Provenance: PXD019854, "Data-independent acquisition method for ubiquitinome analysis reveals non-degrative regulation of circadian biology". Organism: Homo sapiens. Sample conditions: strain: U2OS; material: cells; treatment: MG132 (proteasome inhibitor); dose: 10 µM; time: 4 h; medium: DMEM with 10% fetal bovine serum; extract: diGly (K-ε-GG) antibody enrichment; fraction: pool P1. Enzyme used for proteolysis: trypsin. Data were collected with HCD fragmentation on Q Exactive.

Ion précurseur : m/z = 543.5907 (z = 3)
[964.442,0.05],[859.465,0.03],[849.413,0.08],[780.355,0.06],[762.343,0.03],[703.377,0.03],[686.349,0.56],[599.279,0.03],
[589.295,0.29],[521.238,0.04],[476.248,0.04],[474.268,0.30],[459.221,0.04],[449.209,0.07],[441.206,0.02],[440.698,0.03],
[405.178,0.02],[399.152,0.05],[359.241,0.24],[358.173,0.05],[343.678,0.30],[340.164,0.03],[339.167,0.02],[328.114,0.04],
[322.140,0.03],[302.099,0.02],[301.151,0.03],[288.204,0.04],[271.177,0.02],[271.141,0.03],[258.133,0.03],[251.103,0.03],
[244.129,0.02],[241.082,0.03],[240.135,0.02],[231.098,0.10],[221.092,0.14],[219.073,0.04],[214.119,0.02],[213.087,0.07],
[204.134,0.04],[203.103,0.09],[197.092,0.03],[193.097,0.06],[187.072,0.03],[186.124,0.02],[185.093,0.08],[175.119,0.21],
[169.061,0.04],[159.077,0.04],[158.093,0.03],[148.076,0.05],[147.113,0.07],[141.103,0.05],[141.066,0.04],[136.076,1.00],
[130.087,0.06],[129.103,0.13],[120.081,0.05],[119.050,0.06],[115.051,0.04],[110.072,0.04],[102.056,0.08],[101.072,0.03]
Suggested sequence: YGTTK(gg)DYPDDAIR, probability 99%
PTMs: a diglycine remnant of ubiquitin on K5
Precursor error: +1.5 ppm
Intensity explained: 74%
Cleavages seen: 10 of 12
Protein: Semaphorin-3E (SEMA3E, O15041)
Organism: Homo sapiens
Residues the ladder does not order: Y1-G2, T4-K5
Explained peaks:
175.119  y1
288.204  y2
359.241  y3
474.268  y4
589.295  y5
686.349  y6
343.678  y6(2+)
849.413  y7
964.442  y8
221.092  b2
322.140  b3
780.355  b6
158.093  y1-17
271.177  y2-17
405.178  b4-18
762.343  b6-18
193.097  a2
141.066  int GT-18
159.077  int GT
185.093  int PD-28
187.072  int DA
203.103  int TT
213.087  int PD
302.099  int DDA
328.114  int PDD
358.173  int K(gg)D
399.152  int PDDA
459.221  int TK(gg)D
521.238  int K(gg)DY
136.076  Y immonium